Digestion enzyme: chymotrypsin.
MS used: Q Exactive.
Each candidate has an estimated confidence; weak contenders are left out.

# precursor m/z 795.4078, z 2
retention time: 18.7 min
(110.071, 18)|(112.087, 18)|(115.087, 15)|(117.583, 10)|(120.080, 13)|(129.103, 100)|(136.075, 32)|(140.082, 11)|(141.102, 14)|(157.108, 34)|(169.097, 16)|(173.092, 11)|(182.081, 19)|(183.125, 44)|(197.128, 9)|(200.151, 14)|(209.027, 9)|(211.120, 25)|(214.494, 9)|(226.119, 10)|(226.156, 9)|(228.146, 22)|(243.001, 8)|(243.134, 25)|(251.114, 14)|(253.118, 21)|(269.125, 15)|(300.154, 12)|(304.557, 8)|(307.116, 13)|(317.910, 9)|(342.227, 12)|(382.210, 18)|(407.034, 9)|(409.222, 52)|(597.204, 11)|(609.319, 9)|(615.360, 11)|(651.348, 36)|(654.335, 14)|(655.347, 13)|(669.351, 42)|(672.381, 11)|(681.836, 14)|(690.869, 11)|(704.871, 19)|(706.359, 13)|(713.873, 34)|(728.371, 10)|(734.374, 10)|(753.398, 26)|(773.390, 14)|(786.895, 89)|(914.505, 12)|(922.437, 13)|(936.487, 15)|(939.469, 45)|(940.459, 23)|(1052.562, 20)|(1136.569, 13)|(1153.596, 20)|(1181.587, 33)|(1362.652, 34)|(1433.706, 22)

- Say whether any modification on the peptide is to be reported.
  None to report.

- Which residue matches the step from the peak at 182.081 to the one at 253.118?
  Measured gap 71.037 versus residue mass 71.037: a match to alanine (A).

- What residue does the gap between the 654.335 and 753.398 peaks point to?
  Peak-to-peak difference 99.063; matches valine (V), residue mass 99.068.

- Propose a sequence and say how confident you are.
  #1 RAPNNTVGELERAY 0.99

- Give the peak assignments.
  182.081 → y1
253.118 → y2
409.222 → y3
651.348 → y5
936.487 → y8
1362.652 → y12
681.836 → y12²⁺
1433.706 → y13
228.146 → b2
654.335 → b6
753.398 → b7
939.469 → b9
1052.562 → b10
1181.587 → b11
669.351 → b12²⁺
704.871 → b13²⁺
211.120 → b2-NH3
922.437 → b9-NH3
200.151 → a2
1153.596 → a11
786.895 → p-NH3²⁺
141.102 → internal AP-CO
169.097 → internal AP
243.134 → internal EL
300.154 → internal GEL
112.087 → imm. R-NH3
136.075 → imm. Y

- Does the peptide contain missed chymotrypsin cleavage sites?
  Yes, 1; the enzyme did not cut after L10.

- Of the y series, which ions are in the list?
  y1, y2, y3, y5, y8, y12 and y13.

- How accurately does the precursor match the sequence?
  With a calculated m/z of 795.4052, the error comes to +3.3 ppm.

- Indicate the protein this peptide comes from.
  Small ribosomal subunit protein bS6 (rpsF, A0A0K2G8Z5), residues 66 to 79.